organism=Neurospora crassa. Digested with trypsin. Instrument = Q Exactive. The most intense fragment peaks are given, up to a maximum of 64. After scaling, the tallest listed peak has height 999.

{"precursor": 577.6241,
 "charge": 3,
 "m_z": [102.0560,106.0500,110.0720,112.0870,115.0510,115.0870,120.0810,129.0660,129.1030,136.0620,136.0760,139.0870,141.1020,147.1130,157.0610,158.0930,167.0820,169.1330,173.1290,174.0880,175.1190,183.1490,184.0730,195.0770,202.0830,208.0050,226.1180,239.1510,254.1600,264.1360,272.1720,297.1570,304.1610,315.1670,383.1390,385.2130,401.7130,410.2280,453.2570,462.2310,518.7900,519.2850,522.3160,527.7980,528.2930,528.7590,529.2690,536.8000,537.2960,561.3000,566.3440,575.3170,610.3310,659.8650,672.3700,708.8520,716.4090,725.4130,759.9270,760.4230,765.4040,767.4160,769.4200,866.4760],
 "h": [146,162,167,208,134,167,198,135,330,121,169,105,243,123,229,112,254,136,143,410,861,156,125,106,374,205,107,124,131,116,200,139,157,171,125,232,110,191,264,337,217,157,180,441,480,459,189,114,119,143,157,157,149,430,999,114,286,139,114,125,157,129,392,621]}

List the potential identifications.
NSIVRQS(ph)PPPITGER (firm, 99%)

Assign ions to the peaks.
102.0560: E immonium | 112.0870: R-NH3 immonium | 158.0930: y1-NH3 | 174.0880: a2 | 175.1190: y1 | 184.0730: b2-H2O | 202.0830: b2 | 297.1570: b3-H2O | 304.1610: y2 | 315.1670: b3 | 385.2130: y7++ | 462.2310: y4 | 575.3170: y5 | 610.3310: y11-H3PO4++ | 659.8650: y12-H3PO4++ | 672.3700: y6 | 708.8520: y12++ | 716.4090: y13-H3PO4++ | 759.9270: y14-H3PO4++ | 760.4230: y14-H3PO4++ M+1 | 765.4040: y13++ | 767.4160: b7-H3PO4 | 769.4200: y7 | 866.4760: y8

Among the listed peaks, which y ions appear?
y1, y2, y4, y5, y6, y7, y8, y12 and y13.